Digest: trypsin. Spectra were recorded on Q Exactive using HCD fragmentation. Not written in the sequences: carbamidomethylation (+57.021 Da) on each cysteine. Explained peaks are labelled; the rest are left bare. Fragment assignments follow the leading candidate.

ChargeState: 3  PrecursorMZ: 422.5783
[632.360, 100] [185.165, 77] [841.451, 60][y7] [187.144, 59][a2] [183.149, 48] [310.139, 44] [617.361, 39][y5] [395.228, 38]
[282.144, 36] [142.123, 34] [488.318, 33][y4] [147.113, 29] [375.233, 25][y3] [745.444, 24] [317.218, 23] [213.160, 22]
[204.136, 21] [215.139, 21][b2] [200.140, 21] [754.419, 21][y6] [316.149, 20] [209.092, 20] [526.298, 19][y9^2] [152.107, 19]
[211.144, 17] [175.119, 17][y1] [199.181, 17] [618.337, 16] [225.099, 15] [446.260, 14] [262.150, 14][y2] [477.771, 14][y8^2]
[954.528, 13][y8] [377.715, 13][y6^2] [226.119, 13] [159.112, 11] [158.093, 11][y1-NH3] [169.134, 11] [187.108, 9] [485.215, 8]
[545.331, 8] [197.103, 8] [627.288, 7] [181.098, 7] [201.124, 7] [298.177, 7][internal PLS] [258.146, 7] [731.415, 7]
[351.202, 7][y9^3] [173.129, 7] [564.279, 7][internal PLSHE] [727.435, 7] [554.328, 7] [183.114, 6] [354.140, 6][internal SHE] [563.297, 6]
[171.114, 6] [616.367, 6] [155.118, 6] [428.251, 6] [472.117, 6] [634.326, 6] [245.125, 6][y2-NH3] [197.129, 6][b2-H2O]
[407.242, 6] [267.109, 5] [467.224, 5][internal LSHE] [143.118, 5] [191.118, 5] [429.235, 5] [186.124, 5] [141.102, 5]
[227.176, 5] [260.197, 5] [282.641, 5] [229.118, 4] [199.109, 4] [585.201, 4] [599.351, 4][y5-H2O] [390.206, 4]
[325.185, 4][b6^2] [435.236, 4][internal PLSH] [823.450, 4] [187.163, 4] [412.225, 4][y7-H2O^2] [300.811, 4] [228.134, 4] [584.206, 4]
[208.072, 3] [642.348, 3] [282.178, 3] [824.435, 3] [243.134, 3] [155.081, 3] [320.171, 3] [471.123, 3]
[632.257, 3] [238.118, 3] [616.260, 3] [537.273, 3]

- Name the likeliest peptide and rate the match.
  LTPLSHEIISR
Confidence in the match: firm